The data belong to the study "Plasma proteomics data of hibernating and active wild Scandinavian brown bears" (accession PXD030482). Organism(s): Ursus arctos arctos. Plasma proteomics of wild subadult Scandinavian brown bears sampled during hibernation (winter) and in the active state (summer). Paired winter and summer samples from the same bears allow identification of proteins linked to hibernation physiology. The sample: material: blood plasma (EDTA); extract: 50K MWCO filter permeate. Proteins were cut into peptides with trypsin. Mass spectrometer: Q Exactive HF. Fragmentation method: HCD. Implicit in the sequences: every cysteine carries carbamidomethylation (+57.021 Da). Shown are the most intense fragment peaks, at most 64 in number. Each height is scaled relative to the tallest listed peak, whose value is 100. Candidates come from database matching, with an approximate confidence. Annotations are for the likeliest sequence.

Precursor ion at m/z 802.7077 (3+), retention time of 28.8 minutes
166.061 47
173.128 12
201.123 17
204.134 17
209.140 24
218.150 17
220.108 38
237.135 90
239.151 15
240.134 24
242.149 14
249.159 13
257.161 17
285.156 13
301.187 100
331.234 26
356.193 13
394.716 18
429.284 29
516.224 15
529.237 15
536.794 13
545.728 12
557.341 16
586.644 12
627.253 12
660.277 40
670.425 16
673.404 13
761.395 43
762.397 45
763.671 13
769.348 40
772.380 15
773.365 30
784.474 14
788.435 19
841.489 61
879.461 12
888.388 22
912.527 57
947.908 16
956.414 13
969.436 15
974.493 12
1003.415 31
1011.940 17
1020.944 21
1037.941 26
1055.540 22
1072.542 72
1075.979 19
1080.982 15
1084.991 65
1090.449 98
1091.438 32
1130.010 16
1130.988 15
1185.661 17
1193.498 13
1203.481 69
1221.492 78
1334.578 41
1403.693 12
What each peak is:
ion	m/z
y(3)	301.187
b(9)	1090.449
b(10)	1221.492
y(10)	1072.542
b(10)-H2O	1203.481
y(8)	841.489
y(9)	912.527
b(11)	1334.578
b(5)	660.277
b(8)	1003.415
b(6)	773.365
y(4)	429.284
b(7)	888.388
y(10)-NH3	1055.540
QK internal	257.161
y(2)	204.134
y(6)	670.425
y(5)	557.341
b(4)	529.237
LQ internal	242.149
y(7)	784.474
NLQ internal	356.193
a(10)	1193.498
GNL internal	285.156
a(2)	249.159
b(9)++	545.728
y(13)	1403.693
Candidates, best first:
#1 LYDHMIDDSMICAGNLQKPGK (0.90)
Mods: only the fixed ones
Calculated mass: 2405.1178 Da
Intensity explained: 51%
Precursor neutral mass: 2405.101 Da
Residues the ladder does not order: L1-H4, G20-K21